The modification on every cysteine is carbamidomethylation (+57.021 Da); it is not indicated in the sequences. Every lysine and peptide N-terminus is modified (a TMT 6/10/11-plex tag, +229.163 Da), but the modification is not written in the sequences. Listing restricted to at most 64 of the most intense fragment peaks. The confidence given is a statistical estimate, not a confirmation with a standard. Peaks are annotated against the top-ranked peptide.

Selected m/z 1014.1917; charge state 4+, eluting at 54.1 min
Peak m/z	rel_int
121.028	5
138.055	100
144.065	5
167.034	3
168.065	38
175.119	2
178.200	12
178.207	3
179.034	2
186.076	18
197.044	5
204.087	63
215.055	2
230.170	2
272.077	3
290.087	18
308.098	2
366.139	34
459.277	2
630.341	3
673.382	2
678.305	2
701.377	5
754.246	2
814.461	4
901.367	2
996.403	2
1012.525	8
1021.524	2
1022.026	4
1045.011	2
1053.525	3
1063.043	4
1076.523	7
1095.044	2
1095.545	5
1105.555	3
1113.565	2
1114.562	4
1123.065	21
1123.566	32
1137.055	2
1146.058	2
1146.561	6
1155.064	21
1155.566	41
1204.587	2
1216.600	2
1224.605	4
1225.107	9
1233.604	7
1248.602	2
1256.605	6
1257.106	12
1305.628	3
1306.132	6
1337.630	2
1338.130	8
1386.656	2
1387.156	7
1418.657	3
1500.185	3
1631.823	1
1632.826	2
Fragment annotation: ox HexNAc fragment 138.055 | ox HexNAc fragment 144.065 | ox HexNAc-2H2O 168.065 | y1 175.119 | ox HexNAc-H2O 186.076 | ox HexNAc 204.087 | intact tag 230.170 | ox HexHexNAc 366.139 | b3 459.277 | b5 630.341 | a6 673.382 | b6 701.377 | b7 814.461 | y10-H2O 1012.525 | Y0^2+ 1053.525 | b9 1076.523 | Y1^2+ 1155.064 | Y1^2+ iso1 1155.566 | b11 1204.587 | Y2^2+ 1256.605 | Y2^2+ iso1 1257.106 | Y3^2+ 1337.630 | Y4^2+ 1418.657 | b15 1631.823 | b15 iso1 1632.826
ID: GTAGNALM(+15.99)DGASQLVGENR plus an N-glycan near 1947 Da; its composition is open, taking the precursor as the M+1 isotope peak
P(correct): 0.90
Measured neutral mass: 4052.738 Da

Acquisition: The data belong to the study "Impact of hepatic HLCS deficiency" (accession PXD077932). The analysed material came from Mus musculus. The sample: run type: fraction series; material: liver; genotype: Hlcs floxed; time: 24 h fasted; tmt mix: eGFP-injected control and iCre-injected Hlcs liver knockout; fraction: 21. The peptides come from proteins digested with trypsin. These are HCD spectra acquired on Orbitrap Fusion Lumos.